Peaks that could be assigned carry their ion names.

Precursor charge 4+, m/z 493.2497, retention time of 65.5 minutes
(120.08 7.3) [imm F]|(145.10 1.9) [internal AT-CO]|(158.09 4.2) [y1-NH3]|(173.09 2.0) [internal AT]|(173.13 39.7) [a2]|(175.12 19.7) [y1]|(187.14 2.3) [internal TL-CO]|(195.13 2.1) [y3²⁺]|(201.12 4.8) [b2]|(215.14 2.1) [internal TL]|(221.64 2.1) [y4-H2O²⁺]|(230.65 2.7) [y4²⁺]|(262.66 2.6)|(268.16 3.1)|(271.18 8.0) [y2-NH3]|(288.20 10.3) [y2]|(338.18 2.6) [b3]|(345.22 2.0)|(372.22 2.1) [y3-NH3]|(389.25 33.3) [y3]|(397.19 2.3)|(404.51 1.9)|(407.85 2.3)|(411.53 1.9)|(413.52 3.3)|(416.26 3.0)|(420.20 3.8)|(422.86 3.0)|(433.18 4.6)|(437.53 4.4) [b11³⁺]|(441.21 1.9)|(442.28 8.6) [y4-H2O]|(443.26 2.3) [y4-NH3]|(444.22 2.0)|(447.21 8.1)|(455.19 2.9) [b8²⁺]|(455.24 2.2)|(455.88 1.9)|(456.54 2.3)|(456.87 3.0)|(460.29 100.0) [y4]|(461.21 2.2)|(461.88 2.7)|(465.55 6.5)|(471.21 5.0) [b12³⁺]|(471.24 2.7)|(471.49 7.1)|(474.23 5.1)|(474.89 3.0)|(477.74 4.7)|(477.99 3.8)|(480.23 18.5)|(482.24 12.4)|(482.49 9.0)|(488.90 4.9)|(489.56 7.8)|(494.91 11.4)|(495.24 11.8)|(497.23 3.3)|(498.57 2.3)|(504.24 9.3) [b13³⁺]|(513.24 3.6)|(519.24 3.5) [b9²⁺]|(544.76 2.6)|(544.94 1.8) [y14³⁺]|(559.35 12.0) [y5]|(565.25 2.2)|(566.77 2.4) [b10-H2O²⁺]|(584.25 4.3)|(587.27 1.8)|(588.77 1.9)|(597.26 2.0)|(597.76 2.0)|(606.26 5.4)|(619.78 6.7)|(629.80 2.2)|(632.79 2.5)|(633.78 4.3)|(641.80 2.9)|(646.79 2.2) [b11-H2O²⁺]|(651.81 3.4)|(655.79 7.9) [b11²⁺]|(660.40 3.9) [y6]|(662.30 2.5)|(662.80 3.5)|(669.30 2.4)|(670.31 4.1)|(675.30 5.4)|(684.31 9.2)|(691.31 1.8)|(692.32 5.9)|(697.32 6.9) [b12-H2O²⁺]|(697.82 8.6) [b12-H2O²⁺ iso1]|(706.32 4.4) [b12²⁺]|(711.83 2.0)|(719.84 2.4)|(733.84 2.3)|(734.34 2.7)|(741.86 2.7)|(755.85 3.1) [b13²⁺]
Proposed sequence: SLHTLFGDKLC(+57.02)TVATLR plus a calcium ion in place of two protons (+37.947 Da), site not determined
Reliability: 90%
From protein: Albumin (ALB, P02768)
Position in protein: 89-105
Taxon: Homo sapiens

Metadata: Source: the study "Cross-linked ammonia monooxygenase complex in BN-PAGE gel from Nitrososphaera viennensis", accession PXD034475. This one is from Nitrososphaera viennensis EN76. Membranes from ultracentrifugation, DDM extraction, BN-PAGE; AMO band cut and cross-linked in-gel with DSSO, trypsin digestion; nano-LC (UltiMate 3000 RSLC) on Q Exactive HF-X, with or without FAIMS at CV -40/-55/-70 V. Experimental condition: strain: EN76; material: membrane protein complex (ammonia monooxygenase band); treatment: DSSO cross-linking; medium: freshwater medium with ammonium chloride and pyruvate, continuous culture; extract: DDM membrane extract, BN-PAGE band 7. The protease here was trypsin. Acquired with HCD fragmentation.